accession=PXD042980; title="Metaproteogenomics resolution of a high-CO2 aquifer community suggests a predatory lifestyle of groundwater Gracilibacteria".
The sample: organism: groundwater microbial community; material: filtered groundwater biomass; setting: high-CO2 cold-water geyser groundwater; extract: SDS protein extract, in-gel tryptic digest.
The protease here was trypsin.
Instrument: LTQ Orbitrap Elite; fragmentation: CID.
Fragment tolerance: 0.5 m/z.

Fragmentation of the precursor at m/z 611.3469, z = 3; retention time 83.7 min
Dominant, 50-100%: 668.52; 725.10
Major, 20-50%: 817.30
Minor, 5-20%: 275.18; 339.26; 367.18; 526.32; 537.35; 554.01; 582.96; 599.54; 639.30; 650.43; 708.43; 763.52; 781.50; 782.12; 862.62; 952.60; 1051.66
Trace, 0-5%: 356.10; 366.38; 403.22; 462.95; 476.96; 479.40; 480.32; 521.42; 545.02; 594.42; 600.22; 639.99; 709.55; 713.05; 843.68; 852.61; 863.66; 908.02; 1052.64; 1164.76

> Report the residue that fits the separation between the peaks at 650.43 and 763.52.
The two peaks differ by 113.09; this matches leucine or isoleucine (L/I), residue mass 113.08.

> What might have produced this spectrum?
QAALLDNPFVLLFDKK
P(correct): 0.99

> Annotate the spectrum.
y2+ 275.18, b4-NH3+ 367.18, b8-H2O++ 403.22, b5-H2O+ 479.40, b5-NH3+ 480.32, b10-H2O++ 526.32, y4+ 537.35, y9++ 554.01, b11-H2O++ 582.96, b6-H2O+ 594.42, y5+ 650.43, y11++ 668.52, b7-H2O+ 708.43, b7-H2O+ M+1 709.55, b13-H2O++ 713.05, y12++ 725.10, y6+ 763.52, y13++ 781.50, y14++ 817.30, y15++ 852.61, y7+ 862.62, y7+ M+1 863.66, b9-H2O+ 952.60, b10-H2O+ 1051.66, b11-H2O+ 1164.76

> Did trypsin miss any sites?
The peptide has 1, after K15.

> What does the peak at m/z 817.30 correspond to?
The peak at m/z 817.30 is assigned to y14++, which represents the last 14 residues (ALLDNPFVLLFDKK), charge 2+.

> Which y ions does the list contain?
y2, y4, y5, y6, y7, y9, y11, y12, y13, y14 and y15.